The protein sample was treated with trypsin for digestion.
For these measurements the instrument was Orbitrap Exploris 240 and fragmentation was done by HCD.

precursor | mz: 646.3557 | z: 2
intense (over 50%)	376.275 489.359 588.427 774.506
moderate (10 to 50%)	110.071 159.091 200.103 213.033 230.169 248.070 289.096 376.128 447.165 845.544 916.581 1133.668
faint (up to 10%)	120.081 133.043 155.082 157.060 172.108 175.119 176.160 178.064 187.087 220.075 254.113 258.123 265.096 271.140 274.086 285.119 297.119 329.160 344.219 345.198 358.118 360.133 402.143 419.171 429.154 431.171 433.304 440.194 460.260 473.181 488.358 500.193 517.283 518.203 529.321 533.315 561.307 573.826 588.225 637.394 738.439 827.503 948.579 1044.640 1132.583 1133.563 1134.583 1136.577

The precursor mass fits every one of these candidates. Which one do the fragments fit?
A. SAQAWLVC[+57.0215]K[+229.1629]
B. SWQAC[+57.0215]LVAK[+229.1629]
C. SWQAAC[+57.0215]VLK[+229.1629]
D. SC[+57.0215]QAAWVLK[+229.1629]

Answer: D

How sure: 0.99
Fragment assignments: 133.043 = imm C(cam) | 159.091 = imm W | 172.108 = int QA-CO | 200.103 = int QA | 220.075 = a2 | 230.169 = tag ion | 248.070 = b2 | 258.123 = int AW | 271.140 = int QAA | 289.096 = int C[+57.0215]Q | 329.160 = int AAW | 358.118 = b3-H2O | 360.133 = int C[+57.0215]QA | 376.128 = b3 | 376.275 = y1 | 419.171 = a4 | 429.154 = b4-H2O | 431.171 = int C[+57.0215]QAA | 447.165 = b4 | 489.359 = y2 | 500.193 = b5-H2O | 518.203 = b5 | 588.427 = y3 | 774.506 = y4 | 845.544 = y5 | 916.581 = y6 | 1044.640 = y7